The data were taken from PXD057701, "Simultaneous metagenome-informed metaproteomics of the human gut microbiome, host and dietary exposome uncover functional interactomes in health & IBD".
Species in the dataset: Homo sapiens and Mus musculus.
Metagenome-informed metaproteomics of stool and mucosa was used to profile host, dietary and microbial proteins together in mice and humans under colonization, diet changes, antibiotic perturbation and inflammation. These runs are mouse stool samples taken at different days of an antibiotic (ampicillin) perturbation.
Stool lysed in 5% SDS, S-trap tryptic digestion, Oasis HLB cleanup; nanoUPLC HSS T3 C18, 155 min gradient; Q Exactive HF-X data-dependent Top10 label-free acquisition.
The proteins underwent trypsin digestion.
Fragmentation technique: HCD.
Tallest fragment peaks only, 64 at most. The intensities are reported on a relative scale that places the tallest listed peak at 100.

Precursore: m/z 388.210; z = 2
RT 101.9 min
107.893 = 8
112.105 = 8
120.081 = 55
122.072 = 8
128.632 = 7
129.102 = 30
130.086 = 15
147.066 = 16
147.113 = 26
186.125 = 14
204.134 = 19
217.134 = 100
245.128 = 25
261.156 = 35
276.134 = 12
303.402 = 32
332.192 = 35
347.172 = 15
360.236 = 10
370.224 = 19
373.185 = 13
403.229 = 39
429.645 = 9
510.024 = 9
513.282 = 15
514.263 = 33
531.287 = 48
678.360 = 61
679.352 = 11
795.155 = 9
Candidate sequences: {"PFQAAGGK": "very high"}
Mods: none; Chemical formula: C35H54N10O10; Termini: one end was not made by the enzyme; Residues the ladder does not order: none
Peak labels: imm F (120.081), y1-H2O (129.102), y1-NH3 (130.086), y1 (147.113), y2-H2O (186.125), y2 (204.134), a2 (217.134), b2 (245.128), y3 (261.156), internal FQ (276.134), y4 (332.192), internal FQA (347.172), b3 (373.185), y5 (403.229), y6-NH3 (514.263), y6 (531.287), y7 (678.360)